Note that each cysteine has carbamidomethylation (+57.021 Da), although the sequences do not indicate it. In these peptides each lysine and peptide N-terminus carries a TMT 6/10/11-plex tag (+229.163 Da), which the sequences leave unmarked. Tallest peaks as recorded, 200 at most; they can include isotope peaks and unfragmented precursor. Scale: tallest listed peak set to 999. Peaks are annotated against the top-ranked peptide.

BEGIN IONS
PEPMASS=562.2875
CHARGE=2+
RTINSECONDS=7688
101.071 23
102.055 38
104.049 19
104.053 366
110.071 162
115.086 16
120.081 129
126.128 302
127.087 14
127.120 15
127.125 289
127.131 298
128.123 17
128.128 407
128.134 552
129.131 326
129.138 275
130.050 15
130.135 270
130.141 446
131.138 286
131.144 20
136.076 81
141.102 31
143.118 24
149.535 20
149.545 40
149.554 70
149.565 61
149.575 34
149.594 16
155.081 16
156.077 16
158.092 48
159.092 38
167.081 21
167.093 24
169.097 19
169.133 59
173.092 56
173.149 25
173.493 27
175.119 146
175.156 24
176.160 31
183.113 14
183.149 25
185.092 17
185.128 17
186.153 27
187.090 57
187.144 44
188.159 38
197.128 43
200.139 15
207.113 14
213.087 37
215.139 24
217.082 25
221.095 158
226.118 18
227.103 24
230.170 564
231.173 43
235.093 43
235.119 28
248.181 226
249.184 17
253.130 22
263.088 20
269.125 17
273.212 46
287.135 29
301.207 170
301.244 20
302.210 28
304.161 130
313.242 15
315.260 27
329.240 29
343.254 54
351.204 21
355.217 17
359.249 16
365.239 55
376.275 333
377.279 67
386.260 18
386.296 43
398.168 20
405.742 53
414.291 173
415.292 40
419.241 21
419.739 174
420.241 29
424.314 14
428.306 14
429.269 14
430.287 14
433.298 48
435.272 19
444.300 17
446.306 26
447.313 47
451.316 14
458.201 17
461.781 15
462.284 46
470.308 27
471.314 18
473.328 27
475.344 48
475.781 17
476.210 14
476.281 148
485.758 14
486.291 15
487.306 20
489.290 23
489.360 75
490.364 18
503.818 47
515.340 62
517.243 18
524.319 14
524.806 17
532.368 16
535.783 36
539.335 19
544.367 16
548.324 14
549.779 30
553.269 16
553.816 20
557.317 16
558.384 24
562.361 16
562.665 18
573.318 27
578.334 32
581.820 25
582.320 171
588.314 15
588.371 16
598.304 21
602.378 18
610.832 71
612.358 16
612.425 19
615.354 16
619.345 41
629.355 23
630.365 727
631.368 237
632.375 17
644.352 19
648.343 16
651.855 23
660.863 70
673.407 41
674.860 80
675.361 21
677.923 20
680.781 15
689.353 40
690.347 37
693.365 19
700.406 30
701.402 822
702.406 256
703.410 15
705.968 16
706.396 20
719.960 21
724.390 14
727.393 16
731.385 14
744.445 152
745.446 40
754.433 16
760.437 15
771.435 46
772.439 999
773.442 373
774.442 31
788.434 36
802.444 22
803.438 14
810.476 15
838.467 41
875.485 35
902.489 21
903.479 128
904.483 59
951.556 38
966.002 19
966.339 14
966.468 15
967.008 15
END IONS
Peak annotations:
* 221.095 = y2 +MA
* 301.207 = b1 +A
* 414.291 = b2 +I
* 515.340 = b3 +T
* 630.365 = b4 +D
* 701.402 = b5 +A
* 772.439 = b6 +A
* 903.479 = b7 +M
* 612.358 = b4-18
* 754.433 = b6-18
* 273.212 = a1
* 386.296 = a2
* 673.407 = a5
* 744.445 = a6
* 875.485 = a7
* 187.144 = int. IT-28
* 197.128 = int. IT-18
* 215.139 = int. IT
* 217.082 = int. TD
* 235.093 = int. MM-28
* 263.088 = int. MM
* 104.053 = imm. M
* 230.170 = whole tag
* 126.128 = tag reporter
* 127.120 = tag reporter
* 127.125 = tag reporter
* 127.131 = tag reporter
* 128.123 = tag reporter
* 128.128 = tag reporter
* 128.134 = tag reporter
* 129.131 = tag reporter
* 129.138 = tag reporter
* 130.135 = tag reporter
* 130.141 = tag reporter
* 131.138 = tag reporter
* 131.144 = tag reporter
* 231.173 = whole tag iso1
* 302.210 = b1 iso1
* 415.292 = b2 iso1
* 631.368 = b4 iso1
* 632.375 = b4 iso2
* 702.406 = b5 iso1
* 703.410 = b5 iso2
* 745.446 = a6 iso1
* 773.442 = b6 iso1
* 774.442 = b6 iso2
* 904.483 = b7 iso1
Top candidate: AITDAAMMA [99%]
Theoretical neutral mass: 1122.5616 Da
Precursor error: -1.0 ppm
Precursor neutral mass: 1122.560 Da
Specificity: one end was not made by the enzyme
Order not shown by the fragments: M8-A9

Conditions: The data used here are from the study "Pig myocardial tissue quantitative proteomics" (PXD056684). The biological source of the sample is Sus scrofa domesticus. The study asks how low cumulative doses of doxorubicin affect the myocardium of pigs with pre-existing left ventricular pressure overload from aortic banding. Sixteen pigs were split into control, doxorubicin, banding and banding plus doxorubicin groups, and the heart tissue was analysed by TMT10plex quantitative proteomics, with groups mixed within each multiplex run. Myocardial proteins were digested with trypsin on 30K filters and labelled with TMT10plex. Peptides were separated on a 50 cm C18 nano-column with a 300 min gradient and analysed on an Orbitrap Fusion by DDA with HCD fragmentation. Recorded for this sample: strain: Large White; material: myocardial tissue. The enzyme used for digestion was trypsin. Fragmentation: HCD; instrument: Orbitrap Fusion.